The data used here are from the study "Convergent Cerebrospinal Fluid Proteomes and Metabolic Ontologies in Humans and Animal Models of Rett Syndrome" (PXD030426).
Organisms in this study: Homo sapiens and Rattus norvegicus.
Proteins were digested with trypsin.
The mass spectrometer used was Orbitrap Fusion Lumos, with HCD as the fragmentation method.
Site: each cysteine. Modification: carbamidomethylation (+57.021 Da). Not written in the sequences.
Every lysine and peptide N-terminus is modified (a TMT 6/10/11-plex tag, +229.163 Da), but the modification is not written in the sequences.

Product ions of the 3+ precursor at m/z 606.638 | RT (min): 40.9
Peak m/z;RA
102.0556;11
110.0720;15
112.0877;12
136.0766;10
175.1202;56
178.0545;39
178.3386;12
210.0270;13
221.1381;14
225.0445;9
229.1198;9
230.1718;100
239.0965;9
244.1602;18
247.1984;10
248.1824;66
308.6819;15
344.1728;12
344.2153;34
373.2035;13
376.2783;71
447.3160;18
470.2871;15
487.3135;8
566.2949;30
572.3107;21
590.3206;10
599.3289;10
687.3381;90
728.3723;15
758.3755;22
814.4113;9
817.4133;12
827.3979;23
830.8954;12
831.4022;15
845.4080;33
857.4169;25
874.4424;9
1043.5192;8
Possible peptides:
1. GGPMDASVEEEGVRR (confidence 99%)
Theoretical neutral mass: 1816.8941 Da
Intensity explained: 63%
Cleavages seen: 10 of 14
Protein match: Cystatin-C (CST3, P01034)
Organism: Homo sapiens
Neutral mass: 1816.892 Da
Peak assignments: imm(E) 102.0556 | imm(R-NH3) 112.0877 | y1 175.1202 | int VE 229.1198 | whole tag 230.1718 | y4^2 244.1602 | y5^2 308.6819 | b2 344.2153 | y6^2 373.2035 | y4-NH3 470.2871 | y4 487.3135 | y10^2 566.2949 | b4 572.3107 | y5-NH3 599.3289 | b5 687.3381 | y6-NH3 728.3723 | b6 758.3755 | a7 817.4133 | b7-H2O 827.3979 | b7 845.4080 | y7-NH3 857.4169 | y7 874.4424 | y9-NH3 1043.5192